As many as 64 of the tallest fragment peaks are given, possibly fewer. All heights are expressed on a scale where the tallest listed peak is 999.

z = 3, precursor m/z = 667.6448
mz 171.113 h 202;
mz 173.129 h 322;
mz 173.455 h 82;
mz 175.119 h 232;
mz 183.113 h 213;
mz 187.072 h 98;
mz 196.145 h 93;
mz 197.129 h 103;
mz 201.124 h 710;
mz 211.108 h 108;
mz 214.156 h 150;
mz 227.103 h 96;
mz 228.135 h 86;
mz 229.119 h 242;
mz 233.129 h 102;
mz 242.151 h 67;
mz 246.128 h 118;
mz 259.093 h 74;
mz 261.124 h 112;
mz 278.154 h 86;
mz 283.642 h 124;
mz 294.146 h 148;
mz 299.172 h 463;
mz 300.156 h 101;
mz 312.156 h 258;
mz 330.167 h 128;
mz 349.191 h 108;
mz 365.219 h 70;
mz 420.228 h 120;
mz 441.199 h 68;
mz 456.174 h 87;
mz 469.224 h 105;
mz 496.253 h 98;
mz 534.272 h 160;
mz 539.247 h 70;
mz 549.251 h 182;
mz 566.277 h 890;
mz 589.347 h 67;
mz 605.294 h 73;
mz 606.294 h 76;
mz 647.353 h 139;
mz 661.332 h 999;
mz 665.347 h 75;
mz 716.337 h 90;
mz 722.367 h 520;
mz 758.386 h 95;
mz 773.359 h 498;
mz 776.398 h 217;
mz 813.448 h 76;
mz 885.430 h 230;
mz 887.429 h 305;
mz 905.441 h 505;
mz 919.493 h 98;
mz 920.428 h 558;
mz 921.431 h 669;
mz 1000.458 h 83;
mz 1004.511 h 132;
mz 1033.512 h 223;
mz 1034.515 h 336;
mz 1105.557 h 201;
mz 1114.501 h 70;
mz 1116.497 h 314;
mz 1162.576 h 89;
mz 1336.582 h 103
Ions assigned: y1 = 175.12; y4++ = 283.64; int(DPEN) = 456.17; y3 = 469.22; y4-NH3 = 549.25; y4 = 566.28; b5 = 661.33; y5 = 665.35; y6 = 722.37; b6 = 758.39; y7 = 885.43; b7 = 887.43; y8 = 1000.46; y9 = 1114.50; b9 = 1116.50; b11 = 1336.58
First choice: LREFDPENDYGVPYMR
Assignment confidence: firm
Could also be: none close
PTMs: none; Chemical formula: C89H129N23O28S; Monoisotopic mass: 1999.9098 Da; Error: +1.4 ppm; Explained intensity: 33%; Bonds covered: 10 of 15; Protein match: ABC transporter, solute-binding protein (potD, D5RAM6); Protein positions: 114-129; Residues whose order the peaks leave open: L1-D5, Y14-M15

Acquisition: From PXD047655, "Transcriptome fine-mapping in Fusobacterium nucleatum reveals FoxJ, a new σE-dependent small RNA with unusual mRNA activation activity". The sample is from Fusobacterium nucleatum subsp. nucleatum ATCC 23726. Digest: trypsin. MS2 spectra: HCD, acquired on Orbitrap Fusion.